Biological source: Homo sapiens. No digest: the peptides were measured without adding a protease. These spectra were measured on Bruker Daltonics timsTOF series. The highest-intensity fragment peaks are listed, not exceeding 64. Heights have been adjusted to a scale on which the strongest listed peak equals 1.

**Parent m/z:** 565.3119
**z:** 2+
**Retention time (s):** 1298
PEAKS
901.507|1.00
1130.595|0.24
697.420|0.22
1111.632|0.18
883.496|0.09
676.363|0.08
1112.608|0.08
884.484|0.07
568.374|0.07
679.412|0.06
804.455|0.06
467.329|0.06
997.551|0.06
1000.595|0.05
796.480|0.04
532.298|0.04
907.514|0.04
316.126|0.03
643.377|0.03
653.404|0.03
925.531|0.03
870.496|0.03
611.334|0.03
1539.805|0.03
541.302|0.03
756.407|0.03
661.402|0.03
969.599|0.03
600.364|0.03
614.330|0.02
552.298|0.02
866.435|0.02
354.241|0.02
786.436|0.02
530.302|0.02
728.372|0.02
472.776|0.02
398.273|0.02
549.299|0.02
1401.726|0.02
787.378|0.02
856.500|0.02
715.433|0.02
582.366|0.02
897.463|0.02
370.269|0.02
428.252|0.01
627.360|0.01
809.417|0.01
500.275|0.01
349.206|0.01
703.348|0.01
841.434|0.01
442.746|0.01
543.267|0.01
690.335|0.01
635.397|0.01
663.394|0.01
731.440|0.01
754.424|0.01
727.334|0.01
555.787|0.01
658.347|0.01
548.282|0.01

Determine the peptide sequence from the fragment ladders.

Precursor (2+) at m/z 565.3119: neutral mass 1128.609 Da.

y series, C-terminal end first, starting from the mass of water plus a proton (19.018):
y? 548.282: +529.264 = an unresolved gap
y? 676.363: +128.081 = K
y? 804.455: +128.092 = K
y? 901.507: +97.052 = P
y? 1000.595: +99.088 = V
Remaining mass between the last y ion and MH+: 129.02 = E

b ions, from the N-terminus, starting at a proton (1.007):
b? 582.366: +581.359 = an unresolved gap
b? 796.480: +214.114 = a mass that would fit D + V, or L/I + T
b? 925.531: +129.051 = E
Delta mass, final b ion to full peptide (MH+ minus water): 186.07 = W

Sequence with mass gaps: EVPKK{214.114}EW.

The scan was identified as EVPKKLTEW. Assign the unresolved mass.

LT accounts for the 214.114 gap (calc. 214.132).
The whole peptide comes to 1128.618 Da, against 1128.609 measured.

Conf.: 99%
Marked peaks:
y(7)	901.507
internal PKKLTE	697.420
y(7)-H2O	883.496
y(5)	676.363
y(7)-NH3	884.484
internal PKKLT	568.374
y(6)	804.455
internal PKKL	467.329
y(8)	1000.595
b(7)	796.480
b(8)-H2O	907.514
y(2)-H2O	316.126
b(8)	925.531
y(6)-H2O	786.436
b(5)	582.366
y(7)-NH3++	442.746
y(5)-H2O	658.347
y(4)	548.282